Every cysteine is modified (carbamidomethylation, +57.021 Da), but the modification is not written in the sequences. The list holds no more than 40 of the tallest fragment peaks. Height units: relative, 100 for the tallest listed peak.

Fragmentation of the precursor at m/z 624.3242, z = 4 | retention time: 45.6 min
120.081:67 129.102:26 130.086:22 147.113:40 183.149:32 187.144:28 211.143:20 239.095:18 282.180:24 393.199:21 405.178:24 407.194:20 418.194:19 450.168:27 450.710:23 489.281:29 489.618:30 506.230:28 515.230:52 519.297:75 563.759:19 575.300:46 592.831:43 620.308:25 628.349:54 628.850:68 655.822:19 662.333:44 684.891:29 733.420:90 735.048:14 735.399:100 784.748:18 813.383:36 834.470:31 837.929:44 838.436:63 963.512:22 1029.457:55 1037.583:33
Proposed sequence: GSFMRPHSEPLAFPARPGGAGNIK
Chance of being right: 0.90
PTMs: none
Molecular formula: C111H172N34O30S
Theoretical neutral mass: 2493.2699 Da
Precursor error: -0.9 ppm
Bonds covered: 8 of 23
Protein's organism: Homo sapiens
Precursor neutral mass: 2493.268 Da
Fragment annotation: y1 at 147.113; y11 at 1037.583; y11 2+ at 519.297; y12 2+ at 592.831; y13 2+ at 628.349; y14 2+ at 684.891; y15 2+ at 733.420; y15 3+ at 489.281; b7 at 813.383; b7 2+ at 407.194; b8 2+ at 450.710; b9 at 1029.457; b9 2+ at 515.230; b10 2+ at 563.759; b11 2+ at 620.308; b12 2+ at 655.822; y1-H2O at 129.102; y1-NH3 at 130.086; b9-H2O 2+ at 506.230; internal PL-CO at 183.149; internal PL at 211.143; internal PLA at 282.180; immonium F at 120.081; y15 3+ M+1 at 489.618; y13 2+ M+1 at 628.850

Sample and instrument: The sample material stems from Homo sapiens. Fragment ions were generated by HCD.